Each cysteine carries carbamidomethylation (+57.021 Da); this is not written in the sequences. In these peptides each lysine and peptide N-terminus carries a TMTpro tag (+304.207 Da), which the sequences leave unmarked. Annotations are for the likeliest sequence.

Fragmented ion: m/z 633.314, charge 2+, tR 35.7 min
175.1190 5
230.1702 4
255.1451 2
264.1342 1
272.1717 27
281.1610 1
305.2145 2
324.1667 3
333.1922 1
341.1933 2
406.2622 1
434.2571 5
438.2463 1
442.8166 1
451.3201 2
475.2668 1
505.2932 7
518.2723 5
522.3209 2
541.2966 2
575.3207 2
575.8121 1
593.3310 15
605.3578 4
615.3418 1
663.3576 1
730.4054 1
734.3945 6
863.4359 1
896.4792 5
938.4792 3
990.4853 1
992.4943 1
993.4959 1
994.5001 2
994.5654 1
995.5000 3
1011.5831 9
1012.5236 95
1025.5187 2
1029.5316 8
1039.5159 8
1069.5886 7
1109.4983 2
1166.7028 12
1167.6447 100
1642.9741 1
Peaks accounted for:
  175.1190 y1+ +R
  272.1717 y2+ +P
  434.2571 b1+ +E
  505.2932 b2+ +A
  730.4054 b4+ +QP
  255.1451 y2-NH3+
  341.1933 y3-H3PO4+
  438.2463 y4-H3PO4+
  663.3576 y6-H3PO4+
  734.3945 y7-H3PO4+
  615.3418 b3-H2O+
  896.4792 b6-H3PO4+
  406.2622 a1+
  605.3578 a3+
  305.2145 whole tag
Putative peptide: EAQPPS[Phospho]PR - 0.99
Theoretical neutral mass: 1264.6138 Da
From protein: Ubiquitin carboxyl-terminal hydrolase 20 (Usp20, Q8C6M1)
Neutral mass: 1264.613 Da
Order not fixed by the main ion series: Q3-P4, P5-S6

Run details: Species: Mus musculus. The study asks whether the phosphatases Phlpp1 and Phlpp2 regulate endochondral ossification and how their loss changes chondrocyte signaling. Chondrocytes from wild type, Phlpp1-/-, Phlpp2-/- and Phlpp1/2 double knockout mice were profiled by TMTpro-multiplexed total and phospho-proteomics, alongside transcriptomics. Cleavage enzyme: trypsin. Spectrometer: Orbitrap Fusion Lumos.